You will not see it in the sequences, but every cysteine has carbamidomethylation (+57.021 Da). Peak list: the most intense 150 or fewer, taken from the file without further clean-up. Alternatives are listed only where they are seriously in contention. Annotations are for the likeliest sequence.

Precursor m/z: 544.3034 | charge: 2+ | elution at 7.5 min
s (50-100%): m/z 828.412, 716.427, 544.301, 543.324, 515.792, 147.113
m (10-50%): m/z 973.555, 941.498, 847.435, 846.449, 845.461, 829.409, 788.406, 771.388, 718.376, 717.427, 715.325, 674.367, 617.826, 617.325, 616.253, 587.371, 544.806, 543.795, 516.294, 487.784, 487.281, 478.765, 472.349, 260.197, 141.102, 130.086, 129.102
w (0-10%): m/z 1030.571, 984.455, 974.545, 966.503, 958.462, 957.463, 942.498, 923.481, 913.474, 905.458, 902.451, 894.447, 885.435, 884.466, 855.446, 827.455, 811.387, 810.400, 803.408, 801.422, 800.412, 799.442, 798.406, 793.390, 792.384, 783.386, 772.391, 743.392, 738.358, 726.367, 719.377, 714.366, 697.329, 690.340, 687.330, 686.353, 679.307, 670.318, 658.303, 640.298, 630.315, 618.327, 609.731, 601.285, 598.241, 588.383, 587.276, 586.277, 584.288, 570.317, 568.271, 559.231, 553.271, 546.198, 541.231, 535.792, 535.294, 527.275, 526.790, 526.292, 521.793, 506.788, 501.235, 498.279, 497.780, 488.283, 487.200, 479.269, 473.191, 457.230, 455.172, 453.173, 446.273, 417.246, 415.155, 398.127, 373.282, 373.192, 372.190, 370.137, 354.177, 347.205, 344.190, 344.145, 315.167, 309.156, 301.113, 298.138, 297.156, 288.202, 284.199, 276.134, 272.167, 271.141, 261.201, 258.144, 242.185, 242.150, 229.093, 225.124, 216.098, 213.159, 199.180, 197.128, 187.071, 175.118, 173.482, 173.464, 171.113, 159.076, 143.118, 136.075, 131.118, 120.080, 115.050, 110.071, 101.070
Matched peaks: 129.102 is y1-H2O; 130.086 is y1-NH3; 147.113 is y1; 242.185 is y2-H2O; 260.197 is y2; 261.201 is y2 iso1; 344.145 is int EDV; 344.190 is a2; 354.177 is b2-H2O; 372.190 is b2; 373.192 is b2 iso1; 373.282 is y3; 457.230 is int EDVI; 472.349 is y4; 501.235 is b3; 535.294 is parent-H2O^2+; 535.792 is parent-H2O^2+ iso1; 544.301 is parent^2+; 544.806 is parent^2+ iso1; 587.371 is y5; 598.241 is b4-H2O; 616.253 is b4; 687.330 is a5; 697.329 is b5-H2O; 715.325 is b5; 716.427 is y6; 717.427 is y6 iso1; 800.412 is a6; 801.422 is a6 iso1; 810.400 is b6-H2O; 811.387 is b6-NH3; 827.455 is y7-H2O; 828.412 is b6; 829.409 is b6 iso1; 845.461 is y7; 923.481 is b7-H2O; 941.498 is b7; 942.498 is b7 iso1
Putative IDs:
1. K[GG]EEDVIIK: 99%
Molecular formula: C47H82N12O17 | Calculated monoisotopic mass: 1086.5921 Da | Cleavages seen: 7 of 7 | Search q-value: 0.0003 | From protein: Solute carrier family 22 (organic cation transporter), member 26 (Slc22a26, Q91WJ2) | Protein positions: 541-548 | Taxon: Mus musculus | Precursor neutral mass: 1086.592 Da

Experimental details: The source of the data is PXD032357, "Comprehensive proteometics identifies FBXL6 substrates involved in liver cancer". Species of origin: Mus musculus. The sample: material: liver tissue; health: tumour-adjacent tissue. Proteins were subjected to digestion with trypsin. These are HCD spectra acquired on Orbitrap Fusion.